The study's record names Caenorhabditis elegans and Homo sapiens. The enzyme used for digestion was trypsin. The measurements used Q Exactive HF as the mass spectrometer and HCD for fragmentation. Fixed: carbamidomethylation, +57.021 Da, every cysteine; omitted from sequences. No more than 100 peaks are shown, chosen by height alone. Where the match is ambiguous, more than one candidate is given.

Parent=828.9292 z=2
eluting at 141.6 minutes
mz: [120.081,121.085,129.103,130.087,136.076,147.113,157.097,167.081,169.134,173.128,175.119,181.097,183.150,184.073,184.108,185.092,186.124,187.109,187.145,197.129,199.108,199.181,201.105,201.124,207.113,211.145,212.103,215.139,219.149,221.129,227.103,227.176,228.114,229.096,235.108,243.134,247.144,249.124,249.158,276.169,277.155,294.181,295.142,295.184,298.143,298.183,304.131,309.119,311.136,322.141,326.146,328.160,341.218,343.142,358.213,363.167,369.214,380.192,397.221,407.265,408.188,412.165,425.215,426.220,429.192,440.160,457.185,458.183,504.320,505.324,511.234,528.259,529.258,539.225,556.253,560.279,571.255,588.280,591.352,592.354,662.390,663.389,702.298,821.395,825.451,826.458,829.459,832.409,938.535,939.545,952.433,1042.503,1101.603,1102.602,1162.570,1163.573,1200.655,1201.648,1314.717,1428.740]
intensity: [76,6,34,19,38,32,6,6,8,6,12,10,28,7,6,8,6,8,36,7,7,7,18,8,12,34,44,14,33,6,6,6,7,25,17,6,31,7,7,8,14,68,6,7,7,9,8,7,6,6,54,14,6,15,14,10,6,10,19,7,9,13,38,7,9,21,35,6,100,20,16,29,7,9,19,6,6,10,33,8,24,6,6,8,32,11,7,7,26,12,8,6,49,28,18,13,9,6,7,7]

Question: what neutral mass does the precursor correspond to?
1655.844 Da, where the mass equals 2 times (m/z − 1.00728).

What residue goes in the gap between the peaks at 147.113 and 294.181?
The spacing comes out at 147.068. That corresponds to phenylalanine (F), residue mass 147.068.

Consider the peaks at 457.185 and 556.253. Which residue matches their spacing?
The spacing of 99.068 matches valine (V), whose residue mass is 99.068.

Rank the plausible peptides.
MPNNVYLYASPLFK
Probability correct: 99%

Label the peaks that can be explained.
120.081: imm F; 121.085: imm F iso1; 129.103: y1-H2O+; 130.087: y1-NH3+; 136.076: imm Y; 147.113: y1+; 157.097: int(SP-CO); 167.081: int(SP-H2O); 183.150: int(PL-CO); 184.108: int(PN-CO); 185.092: int(SP); 201.105: a2+; 207.113: int(YA-CO); 211.145: int(PL); 212.103: int(PN); 229.096: b2+; 235.108: int(YA); 276.169: y2-H2O+; 277.155: y2-NH3+; 294.181: y2+; 295.184: y2+ iso1; 304.131: int(YAS-H2O); 322.141: int(YAS); 326.146: int(PNN); 328.160: int(NNV); 343.142: b3+; 358.213: int(PLF); 369.214: int(ASPL); 407.265: y3+; 425.215: int(PNNV); 426.220: int(PNNV) iso1; 429.192: a4+; 440.160: b4-NH3+; 457.185: b4+; 504.320: y4+; 505.324: y4+ iso1; 528.259: a5+; 529.258: a5+ iso1; 539.225: b5-NH3+; 556.253: b5+; 588.280: int(PNNVY); 591.352: y5+; 592.354: y5+ iso1; 662.390: y6+; 663.389: y6+ iso1; 702.298: b6-NH3+; 825.451: y7+; 826.458: y7+ iso1; 832.409: b7+; 938.535: y8+; 939.545: y8+ iso1; 1101.603: y9+; 1102.602: y9+ iso1; 1200.655: y10+; 1201.648: y10+ iso1; 1314.717: y11+; 1428.740: y12+

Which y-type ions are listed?
y1, y2, y3, y4, y5, y6, y7, y8, y9, y10, y11 and y12.